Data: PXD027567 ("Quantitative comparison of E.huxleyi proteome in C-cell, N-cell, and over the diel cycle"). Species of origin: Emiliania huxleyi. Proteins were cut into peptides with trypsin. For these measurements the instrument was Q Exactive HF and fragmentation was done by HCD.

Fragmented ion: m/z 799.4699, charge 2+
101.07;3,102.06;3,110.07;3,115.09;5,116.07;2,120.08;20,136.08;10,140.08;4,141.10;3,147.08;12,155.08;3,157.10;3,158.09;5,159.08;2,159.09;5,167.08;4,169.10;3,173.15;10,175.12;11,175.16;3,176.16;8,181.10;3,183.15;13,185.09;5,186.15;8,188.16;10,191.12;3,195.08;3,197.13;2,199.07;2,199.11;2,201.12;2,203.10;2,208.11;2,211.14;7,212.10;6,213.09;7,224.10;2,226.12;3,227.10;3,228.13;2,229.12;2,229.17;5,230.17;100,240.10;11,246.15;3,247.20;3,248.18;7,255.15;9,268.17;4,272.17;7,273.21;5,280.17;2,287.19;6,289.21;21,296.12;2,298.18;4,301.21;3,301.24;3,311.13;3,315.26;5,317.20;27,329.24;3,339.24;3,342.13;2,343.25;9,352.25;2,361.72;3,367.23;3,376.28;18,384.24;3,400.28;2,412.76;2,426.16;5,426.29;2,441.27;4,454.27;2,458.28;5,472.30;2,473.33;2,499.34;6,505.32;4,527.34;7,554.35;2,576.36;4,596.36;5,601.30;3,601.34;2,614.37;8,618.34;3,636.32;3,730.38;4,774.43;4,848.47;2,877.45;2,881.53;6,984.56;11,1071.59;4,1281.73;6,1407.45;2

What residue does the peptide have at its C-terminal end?
Residue: arginine (R).

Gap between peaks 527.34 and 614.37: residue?
Gap 87.03: serine (S), residue mass 87.03.

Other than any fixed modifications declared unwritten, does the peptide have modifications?
Yes, it is modified: a TMT 6/10/11-plex tag on the N-terminus.

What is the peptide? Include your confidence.
[TMT6plex]-SPLSPLGVAFQPR, secure

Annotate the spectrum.
101.07 [imm. Q], 120.08 [imm. F], 158.09 [y1-NH3], 175.12 [y1], 228.13 [internal GVA], 230.17 [whole tag], 255.15 [y2-NH3], 268.17 [internal PLG], 272.17 [y2], 280.17 [internal PLS-H2O], 289.21 [a1], 298.18 [internal PLS], 317.20 [b1], 367.23 [internal PLGV], 499.34 [a3], 527.34 [b3], 596.36 [b4-H2O], 614.37 [b4], 618.34 [y5], 774.43 [y7], 881.53 [b7], 984.56 [y9], 1071.59 [y10], 1281.73 [y12]

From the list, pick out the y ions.
y1, y2, y5, y7, y9, y10 and y12.